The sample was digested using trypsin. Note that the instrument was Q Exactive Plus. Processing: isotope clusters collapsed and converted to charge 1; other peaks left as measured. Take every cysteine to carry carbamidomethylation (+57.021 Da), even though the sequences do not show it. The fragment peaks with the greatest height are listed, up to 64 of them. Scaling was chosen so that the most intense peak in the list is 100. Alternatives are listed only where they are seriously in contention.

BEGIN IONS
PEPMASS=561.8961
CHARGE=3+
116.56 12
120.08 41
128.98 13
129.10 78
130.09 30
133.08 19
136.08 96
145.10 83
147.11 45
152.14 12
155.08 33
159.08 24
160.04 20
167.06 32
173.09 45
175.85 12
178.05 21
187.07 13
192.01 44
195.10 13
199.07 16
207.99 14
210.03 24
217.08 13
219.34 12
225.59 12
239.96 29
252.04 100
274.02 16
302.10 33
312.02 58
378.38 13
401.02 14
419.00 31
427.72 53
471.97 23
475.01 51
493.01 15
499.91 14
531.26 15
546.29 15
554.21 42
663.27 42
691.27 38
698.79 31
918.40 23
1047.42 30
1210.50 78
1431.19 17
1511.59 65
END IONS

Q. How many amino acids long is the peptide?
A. 14 residues in total.

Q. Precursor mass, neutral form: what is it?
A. Neutral mass: 1682.666 Da; formula: (m/z − 1.00728) × 3.

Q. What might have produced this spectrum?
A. ATDADYENLHSCCK (near certain)

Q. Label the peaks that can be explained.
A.
- 147.11: y1
- 554.21: y4
- 691.27: y5
- 918.40: y7
- 1210.50: y9
- 663.27: y10++
- 698.79: y11++
- 1511.59: y12
- 173.09: b2
- 129.10: y1-H2O
- 130.09: y1-NH3
- 155.08: b2-H2O
- 145.10: a2
- 159.08: internal DA-CO
- 187.07: internal DA
- 199.07: internal TD-H2O
- 217.08: internal TD
- 302.10: internal DAD
- 136.08: Y immonium